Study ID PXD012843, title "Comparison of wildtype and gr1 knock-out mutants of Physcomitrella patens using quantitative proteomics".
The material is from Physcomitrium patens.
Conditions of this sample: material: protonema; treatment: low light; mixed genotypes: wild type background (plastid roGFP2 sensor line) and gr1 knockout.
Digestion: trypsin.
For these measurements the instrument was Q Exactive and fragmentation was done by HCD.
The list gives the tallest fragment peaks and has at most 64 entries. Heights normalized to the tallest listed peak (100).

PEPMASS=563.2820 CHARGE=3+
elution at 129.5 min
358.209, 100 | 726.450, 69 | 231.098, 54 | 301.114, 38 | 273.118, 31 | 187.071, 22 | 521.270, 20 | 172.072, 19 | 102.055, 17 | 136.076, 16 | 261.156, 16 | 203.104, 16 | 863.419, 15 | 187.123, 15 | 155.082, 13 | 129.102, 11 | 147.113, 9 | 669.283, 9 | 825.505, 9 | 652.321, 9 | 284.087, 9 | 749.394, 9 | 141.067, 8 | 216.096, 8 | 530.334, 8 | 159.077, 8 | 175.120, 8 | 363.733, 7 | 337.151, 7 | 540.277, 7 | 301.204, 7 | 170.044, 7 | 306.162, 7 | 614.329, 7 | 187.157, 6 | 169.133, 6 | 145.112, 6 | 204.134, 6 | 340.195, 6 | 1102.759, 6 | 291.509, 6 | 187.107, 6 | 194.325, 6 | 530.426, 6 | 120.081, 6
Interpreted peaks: 102.055 = immonium E; 129.102 = y1-H2O; 136.076 = immonium Y; 147.113 = y1; 187.107 = y2-NH3; 204.134 = y2; 216.096 = b2; 261.156 = y3; 273.118 = b3; 301.114 = internal GEGG; 340.195 = y4-H2O; 358.209 = y4; 521.270 = y5; 540.277 = b6; 749.394 = y7; 863.419 = y9
Match: TNGLPGVGEGGDLYPGGK, 99%
Mods: none
Elemental formula: C73H114N20O26
Theoretical neutral mass: 1686.8213 Da
Error: +1.7 ppm
Protein: Chlorophyll a-b binding protein, chloroplastic (LOC112296073, A0A2K1IZ77)
Species: Physcomitrium patens
Neutral mass: 1686.824 Da
Stretches of unproven order: T1-N2, L4-G6, V7-E9, D12-L13